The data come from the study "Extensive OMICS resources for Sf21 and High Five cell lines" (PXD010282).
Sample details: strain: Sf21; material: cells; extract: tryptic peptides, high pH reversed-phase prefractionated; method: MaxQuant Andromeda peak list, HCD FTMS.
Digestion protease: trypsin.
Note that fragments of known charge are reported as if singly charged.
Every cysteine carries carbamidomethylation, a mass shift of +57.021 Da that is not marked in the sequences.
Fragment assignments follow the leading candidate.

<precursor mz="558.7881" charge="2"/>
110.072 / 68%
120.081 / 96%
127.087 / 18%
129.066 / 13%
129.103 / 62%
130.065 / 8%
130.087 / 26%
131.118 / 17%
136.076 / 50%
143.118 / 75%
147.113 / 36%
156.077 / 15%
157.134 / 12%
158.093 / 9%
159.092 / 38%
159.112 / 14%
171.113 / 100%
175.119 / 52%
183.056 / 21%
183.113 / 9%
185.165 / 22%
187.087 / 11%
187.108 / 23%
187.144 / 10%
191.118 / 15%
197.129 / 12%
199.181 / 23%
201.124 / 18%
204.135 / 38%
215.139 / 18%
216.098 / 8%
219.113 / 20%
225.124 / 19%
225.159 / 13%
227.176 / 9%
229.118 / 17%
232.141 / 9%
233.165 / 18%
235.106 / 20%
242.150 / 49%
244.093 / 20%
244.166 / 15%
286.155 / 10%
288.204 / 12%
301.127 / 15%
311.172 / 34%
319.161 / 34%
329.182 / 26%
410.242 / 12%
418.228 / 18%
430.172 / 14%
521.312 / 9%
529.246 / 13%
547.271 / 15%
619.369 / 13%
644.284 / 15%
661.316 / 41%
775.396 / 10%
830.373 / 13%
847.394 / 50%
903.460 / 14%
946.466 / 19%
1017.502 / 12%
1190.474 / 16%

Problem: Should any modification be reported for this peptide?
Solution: The answer is no.

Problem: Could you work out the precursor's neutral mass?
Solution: It comes to 1115.562 Da, via (m/z − 1.00728) × 2.

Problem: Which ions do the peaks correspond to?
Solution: 171.113 [b2]; 143.118 [a2]; 129.103 [y1-18]; 847.394 [y7]; 661.316 [y6]; 159.092 [immonium W]; 204.135 [y2]; 147.113 [y1]; 319.161 [y3]; 130.087 [y1-17]; 187.108 [y2-17]; 946.466 [y8]; 418.228 [y4]; 644.284 [y6-17]; 547.271 [y5]; 430.172 [int WNE]; 830.373 [y7-17]; 1017.502 [y9]

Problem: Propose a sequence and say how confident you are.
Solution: VAVWNEVDGK
Probability: 99%